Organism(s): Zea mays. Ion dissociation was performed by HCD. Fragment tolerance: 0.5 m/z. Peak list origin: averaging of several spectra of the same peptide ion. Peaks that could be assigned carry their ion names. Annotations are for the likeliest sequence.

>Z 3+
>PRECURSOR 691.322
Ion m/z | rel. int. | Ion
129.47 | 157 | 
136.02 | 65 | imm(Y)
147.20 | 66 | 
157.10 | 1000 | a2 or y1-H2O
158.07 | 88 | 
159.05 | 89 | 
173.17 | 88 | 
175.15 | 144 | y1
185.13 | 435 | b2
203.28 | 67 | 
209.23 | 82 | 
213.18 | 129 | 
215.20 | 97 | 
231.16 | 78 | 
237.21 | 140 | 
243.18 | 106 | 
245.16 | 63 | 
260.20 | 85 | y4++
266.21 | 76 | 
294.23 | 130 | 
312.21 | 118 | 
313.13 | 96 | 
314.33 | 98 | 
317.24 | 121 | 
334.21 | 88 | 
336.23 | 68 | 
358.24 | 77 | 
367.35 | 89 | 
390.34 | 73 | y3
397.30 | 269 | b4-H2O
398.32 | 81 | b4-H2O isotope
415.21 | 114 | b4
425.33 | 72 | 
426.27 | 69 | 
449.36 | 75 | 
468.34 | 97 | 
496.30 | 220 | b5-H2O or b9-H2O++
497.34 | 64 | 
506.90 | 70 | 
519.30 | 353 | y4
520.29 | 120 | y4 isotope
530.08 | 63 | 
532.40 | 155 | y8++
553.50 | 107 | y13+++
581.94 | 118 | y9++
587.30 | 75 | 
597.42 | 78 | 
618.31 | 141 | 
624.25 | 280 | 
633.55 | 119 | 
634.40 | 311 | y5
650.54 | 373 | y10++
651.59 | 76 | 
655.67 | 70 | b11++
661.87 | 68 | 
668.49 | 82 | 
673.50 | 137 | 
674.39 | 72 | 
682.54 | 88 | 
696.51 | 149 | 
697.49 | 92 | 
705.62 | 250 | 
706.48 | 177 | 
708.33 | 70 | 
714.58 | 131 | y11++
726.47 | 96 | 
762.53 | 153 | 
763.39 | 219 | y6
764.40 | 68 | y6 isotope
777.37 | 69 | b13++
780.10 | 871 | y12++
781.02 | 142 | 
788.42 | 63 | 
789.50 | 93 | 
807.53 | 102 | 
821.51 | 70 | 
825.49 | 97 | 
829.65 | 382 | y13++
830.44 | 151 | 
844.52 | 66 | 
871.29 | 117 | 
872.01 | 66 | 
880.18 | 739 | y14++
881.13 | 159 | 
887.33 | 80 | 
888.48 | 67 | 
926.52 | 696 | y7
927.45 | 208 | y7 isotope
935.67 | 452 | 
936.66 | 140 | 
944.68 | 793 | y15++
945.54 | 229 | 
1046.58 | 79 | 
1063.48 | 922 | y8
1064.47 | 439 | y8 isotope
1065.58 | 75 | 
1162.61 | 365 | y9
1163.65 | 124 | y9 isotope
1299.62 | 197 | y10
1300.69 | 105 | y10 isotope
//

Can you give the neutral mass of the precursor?
Using (m/z − 1.00728) × 3, the mass is 2070.944 Da.

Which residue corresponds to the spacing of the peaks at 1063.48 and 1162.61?
The match is valine (V): gap 99.13, residue mass 99.07.

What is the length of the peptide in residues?
17 residues long.

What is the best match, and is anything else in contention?
ALETVMQHVHYEDENTR
Match probability: 99%

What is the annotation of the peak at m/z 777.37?
Ion b13++ is the peak at m/z 777.37: the first 13 residues (ALETVMQHVHYED), charge 2+.

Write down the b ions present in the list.
b2, b4, b11 and b13.

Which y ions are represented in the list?
y1, y3, y4, y5, y6, y7, y8, y9, y10, y11, y12, y13, y14 and y15.